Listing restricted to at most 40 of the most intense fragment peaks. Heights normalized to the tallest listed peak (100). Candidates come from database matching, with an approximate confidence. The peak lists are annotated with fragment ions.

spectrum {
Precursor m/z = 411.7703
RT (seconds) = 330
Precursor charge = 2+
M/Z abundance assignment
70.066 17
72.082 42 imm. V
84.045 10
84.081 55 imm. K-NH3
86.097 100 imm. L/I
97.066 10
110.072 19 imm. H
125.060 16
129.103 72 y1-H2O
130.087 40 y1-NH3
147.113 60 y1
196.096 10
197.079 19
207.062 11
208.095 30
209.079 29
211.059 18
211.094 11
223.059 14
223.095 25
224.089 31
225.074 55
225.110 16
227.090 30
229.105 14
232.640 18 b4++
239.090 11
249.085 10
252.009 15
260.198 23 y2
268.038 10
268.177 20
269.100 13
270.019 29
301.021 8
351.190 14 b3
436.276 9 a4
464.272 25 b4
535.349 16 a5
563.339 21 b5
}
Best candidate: RGHLVLK [fairly high, 95%]
Chemical formula: C37H67N13O8 | Theoretical neutral mass: 821.5236 Da | Mass error: +3.0 ppm | Intensity explained: 52% | Bond coverage: 4 of 6 | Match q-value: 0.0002 | Source protein: Peptidoglycan-associated protein (pal, A0A0K2GHI3) | Protein positions: 237-243 | Measured neutral mass: 821.526 Da | Order not fixed by the main ion series: R1-H3

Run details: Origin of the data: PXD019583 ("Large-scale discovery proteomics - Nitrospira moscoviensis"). The sample analysed here came from Nitrospira moscoviensis. Conditions of this sample: strain: M-1; genome: NZ_CP011801.1; material: cells; medium: NOB mineral salts medium with nitrite; setting: membrane bioreactor, steady state; extract: membrane protein fraction (DDM solubilised). Enzymatic digestion was performed using trypsin. What were the spectra measured on? Q Exactive.